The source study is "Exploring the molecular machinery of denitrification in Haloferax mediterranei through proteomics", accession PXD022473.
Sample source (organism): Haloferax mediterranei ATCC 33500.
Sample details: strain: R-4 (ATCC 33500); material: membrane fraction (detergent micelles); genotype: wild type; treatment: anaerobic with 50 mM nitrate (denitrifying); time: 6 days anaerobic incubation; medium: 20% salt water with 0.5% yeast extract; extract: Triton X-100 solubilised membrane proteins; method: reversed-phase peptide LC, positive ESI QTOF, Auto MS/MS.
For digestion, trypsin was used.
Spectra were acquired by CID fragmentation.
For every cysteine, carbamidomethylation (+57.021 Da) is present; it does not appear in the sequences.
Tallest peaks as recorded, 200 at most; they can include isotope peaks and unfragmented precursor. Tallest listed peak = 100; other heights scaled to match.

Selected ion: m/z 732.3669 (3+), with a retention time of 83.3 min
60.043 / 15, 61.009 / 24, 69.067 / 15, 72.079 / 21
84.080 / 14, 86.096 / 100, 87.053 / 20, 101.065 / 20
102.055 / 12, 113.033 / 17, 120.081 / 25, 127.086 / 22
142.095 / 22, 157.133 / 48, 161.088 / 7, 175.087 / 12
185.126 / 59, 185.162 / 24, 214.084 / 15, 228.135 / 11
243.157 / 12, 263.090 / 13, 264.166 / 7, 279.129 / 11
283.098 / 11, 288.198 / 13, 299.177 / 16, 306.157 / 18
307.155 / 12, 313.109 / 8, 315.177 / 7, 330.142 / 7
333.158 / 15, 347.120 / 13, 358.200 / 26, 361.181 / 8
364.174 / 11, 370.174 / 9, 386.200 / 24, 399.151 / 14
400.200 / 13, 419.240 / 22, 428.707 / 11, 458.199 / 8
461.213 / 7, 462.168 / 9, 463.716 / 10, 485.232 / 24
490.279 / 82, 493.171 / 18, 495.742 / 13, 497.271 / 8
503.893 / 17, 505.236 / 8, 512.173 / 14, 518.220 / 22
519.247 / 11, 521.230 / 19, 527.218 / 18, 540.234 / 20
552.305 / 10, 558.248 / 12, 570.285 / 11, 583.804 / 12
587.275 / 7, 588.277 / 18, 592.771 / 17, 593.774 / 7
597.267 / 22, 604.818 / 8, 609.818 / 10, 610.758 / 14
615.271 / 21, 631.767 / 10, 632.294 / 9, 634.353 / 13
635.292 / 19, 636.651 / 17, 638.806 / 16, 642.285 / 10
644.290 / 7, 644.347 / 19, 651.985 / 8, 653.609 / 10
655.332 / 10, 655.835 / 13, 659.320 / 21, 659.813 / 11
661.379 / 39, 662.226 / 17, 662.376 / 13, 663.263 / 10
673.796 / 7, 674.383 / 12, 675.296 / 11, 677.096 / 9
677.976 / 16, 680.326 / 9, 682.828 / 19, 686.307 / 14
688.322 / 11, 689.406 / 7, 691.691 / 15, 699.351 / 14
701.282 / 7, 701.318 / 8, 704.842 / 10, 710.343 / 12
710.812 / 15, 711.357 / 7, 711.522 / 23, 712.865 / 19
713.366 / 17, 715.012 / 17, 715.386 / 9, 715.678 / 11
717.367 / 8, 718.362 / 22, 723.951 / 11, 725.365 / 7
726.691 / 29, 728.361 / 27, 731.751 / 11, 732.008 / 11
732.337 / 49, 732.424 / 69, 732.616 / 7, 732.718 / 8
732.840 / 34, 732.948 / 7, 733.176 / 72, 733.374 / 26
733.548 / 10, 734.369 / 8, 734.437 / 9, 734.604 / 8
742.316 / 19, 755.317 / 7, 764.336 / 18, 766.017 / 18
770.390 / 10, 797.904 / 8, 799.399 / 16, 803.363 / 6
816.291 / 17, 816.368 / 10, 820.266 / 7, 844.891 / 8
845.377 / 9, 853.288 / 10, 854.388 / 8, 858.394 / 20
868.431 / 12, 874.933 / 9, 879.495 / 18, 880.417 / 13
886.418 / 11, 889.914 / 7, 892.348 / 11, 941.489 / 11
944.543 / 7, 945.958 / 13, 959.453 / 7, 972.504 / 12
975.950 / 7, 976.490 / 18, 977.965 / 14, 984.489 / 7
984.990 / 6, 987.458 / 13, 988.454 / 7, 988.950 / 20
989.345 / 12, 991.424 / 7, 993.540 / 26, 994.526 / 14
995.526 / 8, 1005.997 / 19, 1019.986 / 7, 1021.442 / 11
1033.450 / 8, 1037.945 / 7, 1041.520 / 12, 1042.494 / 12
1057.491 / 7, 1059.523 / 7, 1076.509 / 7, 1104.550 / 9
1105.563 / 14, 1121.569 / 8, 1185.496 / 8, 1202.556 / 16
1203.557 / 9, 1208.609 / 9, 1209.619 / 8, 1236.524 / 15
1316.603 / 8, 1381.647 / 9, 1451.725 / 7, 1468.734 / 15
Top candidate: IAGGSGDGIASTSQNFAK(+43.01)ALMR
How sure: 90%
Next best: none
Modifications: carbamylation on K18
Monoisotopic mass: 2194.0801 Da
Precursor error: -0.5 ppm
Share of listed intensity explained: 32%
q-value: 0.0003
Protein: 2-oxoglutarate synthase subunit KorA (porA, I3R4C1)
Position in protein: 10-31
Species: Haloferax mediterranei
Neutral mass: 2194.079 Da
Fragment ions:
- 60.043: imm(S)
- 86.096: imm(L/I)
- 120.081: imm(F)
- 157.133: a2+
- 185.126: b2+
- 306.157: y2+
- 330.142: SQN internal
- 358.200: y6-NH3++
- 386.200: b5+
- 419.240: y3+
- 461.213: QNFA internal
- 490.279: y4+
- 497.271: y8++
- 540.234: b7-H2O+
- 558.248: b7+
- 587.275: a8+
- 597.267: b8-H2O+
- 604.818: y10++
- 615.271: b8+
- 644.347: y5-NH3+
- 651.985: y19+++
- 655.332: y11++
- 655.835: y11++ isotope
- 661.379: y5+
- 710.343: b9-H2O+
- 715.386: y6-NH3+
- 725.365: y13-H2O++
- 726.691: precursor-NH3+++
- 728.361: b9+
- 799.399: b10+
- 844.891: b18-NH3++
- 868.431: b11-H2O+
- 879.495: y7+
- 880.417: b19-NH3++
- 886.418: b11+
- 976.490: y8-NH3+
- 987.458: b12+
- 988.454: b12+ isotope
- 993.540: y8+
- 1005.997: y20++
- 1041.520: y21++
- 1104.550: y9-NH3+
- 1121.569: y9+
- 1202.556: b14+
- 1203.557: b14+ isotope
- 1208.609: y10+
- 1209.619: y10+ isotope
- 1316.603: b15+